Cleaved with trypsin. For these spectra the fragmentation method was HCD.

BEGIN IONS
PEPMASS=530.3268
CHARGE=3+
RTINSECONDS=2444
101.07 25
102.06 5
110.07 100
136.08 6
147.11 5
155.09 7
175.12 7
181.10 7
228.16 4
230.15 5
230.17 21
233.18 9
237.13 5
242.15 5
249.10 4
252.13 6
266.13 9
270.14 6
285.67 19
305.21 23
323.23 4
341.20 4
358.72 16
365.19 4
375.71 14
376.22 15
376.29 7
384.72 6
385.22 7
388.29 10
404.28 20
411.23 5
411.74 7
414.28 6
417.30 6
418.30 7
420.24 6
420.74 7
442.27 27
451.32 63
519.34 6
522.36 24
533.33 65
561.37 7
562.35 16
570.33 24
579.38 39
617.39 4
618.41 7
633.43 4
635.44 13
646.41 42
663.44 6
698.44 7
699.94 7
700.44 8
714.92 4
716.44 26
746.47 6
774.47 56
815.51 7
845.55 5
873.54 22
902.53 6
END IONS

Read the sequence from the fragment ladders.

Precursor m/z = 530.3268, charge = 3+, neutral mass = 1587.959 Da.

y ladder from the C-terminus, baseline water + proton = 19.018:
y1 451.32: +432.30 = K(+304.21)
y2 579.38: +128.06 = Q
y3 716.44: +137.06 = H
y4 815.51: +99.07 = V
From the last y ion to the whole peptide (MH+): 773.46 = residues left unassigned

Beginning at a proton (1.007), read the b ions from the N-terminus:
b1 404.28: +403.27 = V with the terminal +304.21
b2 533.33: +129.05 = E
b3 646.41: +113.08 = L/I
b4 774.47: +128.06 = Q
b5 873.54: +99.07 = V
How far from the last b ion to MH+ minus water? 697.42 = residues left unassigned

The match is (+304.21)-VEIQVHQK(+304.21) (calculated mass 1587.959 Da). Telling L from I takes more than these masses.

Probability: 99%
Fragment assignments: {"451.32": "y1 +K(+304.21)", "579.38": "y2 +Q", "716.44": "y3 +H", "358.72": "y3++", "815.51": "y4 +V", "404.28": "b1 +(+304.21)-V", "533.33": "b2 +E", "646.41": "b3 +I", "774.47": "b4 +Q", "873.54": "b5 +V", "561.37": "y2-H2O", "562.35": "y2-NH3", "376.29": "a1", "618.41": "a3", "746.47": "a4", "845.55": "a5", "237.13": "internal VH", "242.15": "internal IQ", "266.13": "internal HQ", "365.19": "internal QVH", "101.07": "imm Q", "102.06": "imm E", "110.07": "imm H", "305.21": "tag ion"}